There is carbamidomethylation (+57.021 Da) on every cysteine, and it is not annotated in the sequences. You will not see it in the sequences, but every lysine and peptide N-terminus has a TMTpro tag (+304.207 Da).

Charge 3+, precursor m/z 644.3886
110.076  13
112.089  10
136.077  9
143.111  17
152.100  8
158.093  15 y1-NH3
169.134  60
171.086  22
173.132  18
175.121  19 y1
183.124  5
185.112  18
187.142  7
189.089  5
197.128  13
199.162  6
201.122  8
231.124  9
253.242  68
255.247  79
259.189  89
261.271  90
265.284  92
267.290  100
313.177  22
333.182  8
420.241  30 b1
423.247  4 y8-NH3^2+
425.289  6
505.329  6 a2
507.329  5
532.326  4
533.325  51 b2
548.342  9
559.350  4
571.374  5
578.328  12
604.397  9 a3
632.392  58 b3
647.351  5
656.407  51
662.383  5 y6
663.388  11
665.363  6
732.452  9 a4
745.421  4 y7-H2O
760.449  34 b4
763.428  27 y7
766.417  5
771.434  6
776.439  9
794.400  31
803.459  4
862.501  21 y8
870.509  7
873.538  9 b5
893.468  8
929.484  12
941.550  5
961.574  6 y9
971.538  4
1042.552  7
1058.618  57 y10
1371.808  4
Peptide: DLVQLPVVTSSTIVR (prob. 0.99)
PTMs: only the fixed ones
Molecular formula: C80[13C]7H152N20[15N]2O26
Theoretical neutral mass: 1930.1424 Da
Precursor mass error: +0.8 ppm
Bonds covered: 10 of 14
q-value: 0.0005
Observed mass: 1930.144 Da
Order not fixed by the main ion series: S10-V14
Another precursor seems to contribute: CLSEVVAVDPSILAR/3 at m/z 645.03, with b2 578.328, y6 656.407, b3 665.363, y7 771.434, b4 794.400, y8 870.509, b5 893.468

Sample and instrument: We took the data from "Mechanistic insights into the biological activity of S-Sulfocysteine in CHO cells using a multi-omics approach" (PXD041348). The sample originates from Cricetulus griseus. Sample details: run type: fraction series; strain: CHO-K1 GS; material: cells; extract: tryptic peptides, high pH reversed-phase fraction; fraction: fraction 3. The peptides come from proteins digested with trypsin. Recorded on timsTOF Pro.